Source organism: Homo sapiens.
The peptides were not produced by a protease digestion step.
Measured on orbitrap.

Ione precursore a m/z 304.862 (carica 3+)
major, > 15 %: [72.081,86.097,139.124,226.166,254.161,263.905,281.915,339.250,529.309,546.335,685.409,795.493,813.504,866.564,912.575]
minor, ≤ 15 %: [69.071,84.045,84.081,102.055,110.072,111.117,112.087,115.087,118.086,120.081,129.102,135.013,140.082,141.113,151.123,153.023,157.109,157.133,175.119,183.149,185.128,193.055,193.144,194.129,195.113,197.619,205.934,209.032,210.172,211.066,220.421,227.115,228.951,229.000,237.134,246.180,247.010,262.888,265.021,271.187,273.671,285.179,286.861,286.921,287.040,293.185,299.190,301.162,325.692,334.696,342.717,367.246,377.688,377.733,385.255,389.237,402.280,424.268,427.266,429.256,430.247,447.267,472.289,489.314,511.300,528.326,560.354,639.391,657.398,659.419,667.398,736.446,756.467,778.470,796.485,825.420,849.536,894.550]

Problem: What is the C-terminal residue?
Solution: It is valine (V).

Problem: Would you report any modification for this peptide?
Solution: No modifications to list.

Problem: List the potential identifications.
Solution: RPIGSRKV
Chance of being right: 99%

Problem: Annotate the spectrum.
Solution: 72.081 imm V; 84.081 imm K-NH3; 86.097 imm L/I; 112.087 imm R-NH3; 118.086 y1; 175.119 b3-H2O 2+; 226.166 a2; 237.134 b2-NH3; 246.180 y2; 254.161 b2; 273.671 y5 2+; 299.190 parent-NH3 3+; 301.162 GSR internal; 325.692 b6-NH3 2+; 339.250 a3; 367.246 b3; 385.255 y3-NH3; 402.280 y3; 424.268 b4; 429.256 GSRK internal; 472.289 y4-NH3; 489.314 y4; 511.300 b5; 528.326 y5-H2O; 529.309 y5-NH3; 546.335 y5; 639.391 PIGSRK internal; 659.419 y6; 667.398 b6; 756.467 y7; 778.470 b7-NH3; 795.493 b7; 912.575 parent